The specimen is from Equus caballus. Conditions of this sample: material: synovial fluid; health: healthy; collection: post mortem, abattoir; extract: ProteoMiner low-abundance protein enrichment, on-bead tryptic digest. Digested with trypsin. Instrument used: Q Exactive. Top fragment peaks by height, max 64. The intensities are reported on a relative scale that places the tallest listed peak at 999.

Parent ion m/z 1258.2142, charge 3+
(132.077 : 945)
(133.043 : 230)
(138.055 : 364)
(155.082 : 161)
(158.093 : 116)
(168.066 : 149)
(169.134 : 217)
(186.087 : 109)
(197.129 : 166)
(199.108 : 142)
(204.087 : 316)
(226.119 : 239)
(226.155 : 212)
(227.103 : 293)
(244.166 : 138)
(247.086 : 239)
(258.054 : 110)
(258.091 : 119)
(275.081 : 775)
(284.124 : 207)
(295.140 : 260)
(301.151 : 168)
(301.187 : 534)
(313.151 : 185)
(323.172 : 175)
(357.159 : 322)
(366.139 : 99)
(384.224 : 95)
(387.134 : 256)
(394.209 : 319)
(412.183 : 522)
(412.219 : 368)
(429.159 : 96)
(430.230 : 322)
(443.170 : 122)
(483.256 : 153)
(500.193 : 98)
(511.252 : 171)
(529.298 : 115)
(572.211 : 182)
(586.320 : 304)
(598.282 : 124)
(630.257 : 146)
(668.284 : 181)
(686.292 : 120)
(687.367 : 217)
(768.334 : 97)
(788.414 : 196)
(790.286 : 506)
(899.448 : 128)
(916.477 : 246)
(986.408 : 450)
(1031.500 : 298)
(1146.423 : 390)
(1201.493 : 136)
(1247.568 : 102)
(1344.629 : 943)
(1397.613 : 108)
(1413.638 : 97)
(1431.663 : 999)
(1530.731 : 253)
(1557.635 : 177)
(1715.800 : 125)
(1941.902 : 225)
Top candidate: NC(cam)PGASVPKDEC(cam)C(cam)PVC(cam)PEGQVSPTDDQTTGVEGPK
Certainty: high, 99%
PTMs: carbamidomethylation on C2, carbamidomethylation on C12, carbamidomethylation on C13 and carbamidomethylation on C16
Elemental formula: C152H242N44O60S4
Precursor error: +2.3 ppm
Backbone bonds with an ion: 19 of 34
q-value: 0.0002
Protein match: Collagen type I alpha 1 chain (COL1A1, A0A9L0RB71)
Location: 72-106
Protein's organism: Equus caballus
Observed mass: 3771.621 Da
Order taken from the database: N1-C2, P3-G4, S6-V7, P8-C16, P17-E18, G19-Q20, T24-D25, P34-K35
Assigned peaks:
(132.077 : 945) n/a
(133.043 : 230) C(cam) immonium
(138.055 : 364) n/a
(155.082 : 161) internal PG
(158.093 : 116) internal GQ-CO
(168.066 : 149) n/a
(169.134 : 217) internal VP-CO
(186.087 : 109) internal GQ
(197.129 : 166) internal VP
(199.108 : 142) internal PT
(204.087 : 316) n/a
(226.119 : 239) internal PGA
(226.155 : 212) y2-H2O
(227.103 : 293) internal PE
(244.166 : 138) y2
(247.086 : 239) a2
(258.054 : 110) b2-NH3
(258.091 : 119) internal C(cam)P
(275.081 : 775) b2
(284.124 : 207) internal PEG
(295.140 : 260) n/a
(301.151 : 168) n/a
(301.187 : 534) y3
(313.151 : 185) internal PGAS
(323.172 : 175) n/a
(357.159 : 322) internal C(cam)PV
(366.139 : 99) n/a
(384.224 : 95) n/a
(387.134 : 256) internal C(cam)PE
(394.209 : 319) n/a
(412.183 : 522) internal PEGQ
(412.219 : 368) y4-H2O
(429.159 : 96) b4
(430.230 : 322) y4
(443.170 : 122) n/a
(483.256 : 153) n/a
(500.193 : 98) b5
(511.252 : 171) internal PEGQV
(529.298 : 115) y5
(572.211 : 182) n/a
(586.320 : 304) y6
(598.282 : 124) internal PEGQVS
(630.257 : 146) internal PKDEC(cam)
(668.284 : 181) b7-H2O
(686.292 : 120) b7
(687.367 : 217) y7
(768.334 : 97) n/a
(788.414 : 196) y8
(790.286 : 506) internal PKDEC(cam)C(cam)
(899.448 : 128) y9-NH3
(916.477 : 246) y9
(986.408 : 450) n/a
(1031.500 : 298) y10
(1146.423 : 390) n/a
(1201.493 : 136) n/a
(1247.568 : 102) y12
(1344.629 : 943) y13
(1397.613 : 108) n/a
(1413.638 : 97) y14-H2O
(1431.663 : 999) y14
(1530.731 : 253) y15
(1557.635 : 177) n/a
(1715.800 : 125) y17
(1941.902 : 225) y19